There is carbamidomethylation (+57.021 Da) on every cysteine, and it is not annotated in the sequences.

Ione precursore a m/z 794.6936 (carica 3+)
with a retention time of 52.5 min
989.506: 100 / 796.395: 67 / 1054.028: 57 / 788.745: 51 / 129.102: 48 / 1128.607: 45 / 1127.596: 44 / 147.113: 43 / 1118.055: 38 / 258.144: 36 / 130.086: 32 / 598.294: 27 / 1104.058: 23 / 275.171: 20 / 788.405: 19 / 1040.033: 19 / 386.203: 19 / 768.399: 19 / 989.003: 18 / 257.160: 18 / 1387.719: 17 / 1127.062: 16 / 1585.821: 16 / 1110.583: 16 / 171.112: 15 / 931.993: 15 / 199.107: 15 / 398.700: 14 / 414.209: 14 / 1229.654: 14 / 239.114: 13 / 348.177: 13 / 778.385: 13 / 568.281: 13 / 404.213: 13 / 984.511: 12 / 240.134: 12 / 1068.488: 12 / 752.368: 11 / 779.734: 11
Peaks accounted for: 129.102 is y(1)-H2O+, 130.086 is y(1)-NH3+, 147.113 is y(1)+, 239.114 is b(2)+, 257.160 is y(2)-H2O+, 258.144 is y(2)-NH3+, 275.171 is y(2)+, 1068.488 is y(8)+
Peptide matches:
1. HTDEKPFACDLCDQSFRQK - 0.60
Measured neutral mass: 2381.059 Da

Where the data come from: Organism(s): Trichoplusia ni. Sample conditions: strain: High Five cells; material: purified recombinant human UBR4/KCMF1/CALM1 complex with copurified insect proteins; extract: HisTrap affinity and size-exclusion purification. Protease used: trypsin. Instrument = Orbitrap Exploris 480; fragmentation = HCD.